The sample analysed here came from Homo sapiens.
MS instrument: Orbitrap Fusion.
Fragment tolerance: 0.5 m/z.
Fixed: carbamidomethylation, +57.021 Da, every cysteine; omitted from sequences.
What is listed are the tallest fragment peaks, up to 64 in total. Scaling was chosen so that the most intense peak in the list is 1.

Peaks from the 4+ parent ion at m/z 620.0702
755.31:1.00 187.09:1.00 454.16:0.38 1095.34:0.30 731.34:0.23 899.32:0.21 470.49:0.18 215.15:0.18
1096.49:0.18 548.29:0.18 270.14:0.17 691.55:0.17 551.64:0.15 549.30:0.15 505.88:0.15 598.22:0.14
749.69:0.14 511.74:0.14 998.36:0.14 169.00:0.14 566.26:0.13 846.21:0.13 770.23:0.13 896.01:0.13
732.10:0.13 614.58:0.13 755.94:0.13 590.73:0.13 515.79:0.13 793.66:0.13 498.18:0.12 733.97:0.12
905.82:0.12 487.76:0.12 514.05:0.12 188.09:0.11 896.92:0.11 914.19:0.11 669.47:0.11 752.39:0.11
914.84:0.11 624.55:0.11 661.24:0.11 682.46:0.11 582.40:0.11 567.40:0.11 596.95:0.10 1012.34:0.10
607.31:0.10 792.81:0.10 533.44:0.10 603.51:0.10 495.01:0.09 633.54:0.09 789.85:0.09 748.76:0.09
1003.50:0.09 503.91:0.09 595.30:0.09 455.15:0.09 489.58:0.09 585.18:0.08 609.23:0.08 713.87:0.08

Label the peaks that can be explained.
y2 (270.14), y4 (454.16), y5 (582.40), y7 (770.23), y8 (899.32), y9 (998.36), y10 (1095.34), y10++ (548.29), y16++ (914.19), y20+++ (755.31), b2 (215.15), b14++ (789.85), a2 (187.09), b9 or b18++ (1012.34), y4 M+1 (455.15)

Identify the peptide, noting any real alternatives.
TLANDK(+8.01)HSHK(+8.01)PHPVETSQPSDK(+8.01)
Probability correct: 99%